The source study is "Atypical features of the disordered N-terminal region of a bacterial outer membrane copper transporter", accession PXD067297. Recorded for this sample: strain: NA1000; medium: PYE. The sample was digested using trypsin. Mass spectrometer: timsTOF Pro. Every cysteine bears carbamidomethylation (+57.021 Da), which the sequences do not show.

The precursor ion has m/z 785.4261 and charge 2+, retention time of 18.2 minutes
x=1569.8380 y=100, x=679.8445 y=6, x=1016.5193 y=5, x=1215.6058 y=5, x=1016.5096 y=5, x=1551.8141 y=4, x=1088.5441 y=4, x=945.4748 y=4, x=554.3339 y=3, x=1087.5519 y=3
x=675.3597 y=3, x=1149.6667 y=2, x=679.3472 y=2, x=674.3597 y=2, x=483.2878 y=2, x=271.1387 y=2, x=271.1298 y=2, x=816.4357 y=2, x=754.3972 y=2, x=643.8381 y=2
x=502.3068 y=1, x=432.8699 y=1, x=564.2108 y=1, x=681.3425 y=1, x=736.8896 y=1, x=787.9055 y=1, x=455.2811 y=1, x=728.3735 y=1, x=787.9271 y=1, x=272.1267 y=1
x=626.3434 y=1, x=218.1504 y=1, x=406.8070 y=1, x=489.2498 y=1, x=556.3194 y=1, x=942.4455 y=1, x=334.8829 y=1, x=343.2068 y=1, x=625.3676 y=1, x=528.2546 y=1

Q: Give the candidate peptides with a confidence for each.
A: VLAAQAAEAAGDRGAAK
Match confidence: highly likely

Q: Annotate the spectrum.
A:
- 1569.8380: precursor
- 1215.6058: y(13)
- 1016.5096: y(11)
- 945.4748: y(10)
- 554.3339: b(6)
- 1087.5519: y(12)
- 679.3472: y(15)^2
- 674.3597: y(7)
- 483.2878: b(5)
- 816.4357: y(9)
- 754.3972: b(8)
- 643.8381: y(14)^2
- 502.3068: y(5)
- 728.3735: y(8)-NH3
- 218.1504: y(2)
- 625.3676: b(7)